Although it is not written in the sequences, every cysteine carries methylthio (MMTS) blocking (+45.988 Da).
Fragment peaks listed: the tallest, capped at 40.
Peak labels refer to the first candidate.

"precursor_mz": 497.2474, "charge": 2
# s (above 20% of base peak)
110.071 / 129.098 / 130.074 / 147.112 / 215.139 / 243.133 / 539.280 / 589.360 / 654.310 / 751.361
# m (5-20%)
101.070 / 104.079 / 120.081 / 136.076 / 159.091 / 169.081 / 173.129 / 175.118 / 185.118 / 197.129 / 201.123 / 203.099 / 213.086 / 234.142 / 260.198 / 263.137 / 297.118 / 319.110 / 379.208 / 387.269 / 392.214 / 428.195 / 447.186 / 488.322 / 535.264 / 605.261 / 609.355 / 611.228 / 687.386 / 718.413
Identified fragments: 120.081 Imm-F, 147.112 y1, 213.086 internal-PD, 215.139 a2, 234.142 y2, 243.133 b2, 392.214 y4, 447.186 internal-PDFS, 539.280 y5, 654.310 y6, 751.361 y7
ID: LEPDFSASK, probability 99%
Chemical formula: C44H68N10O16; Monoisotopic mass: 992.4815 Da; Precursor error: -1.2 ppm; Bond coverage: 6 of 8; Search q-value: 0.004; Neutral mass: 992.480 Da; Peptide ends: one end was not made by the enzyme; Order not fixed by the main ion series: L1-E2, S6-A7

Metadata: Sample source (organism): Acipenser baerii. The protease here was trypsin. The instrument used was Orbitrap Exploris 480.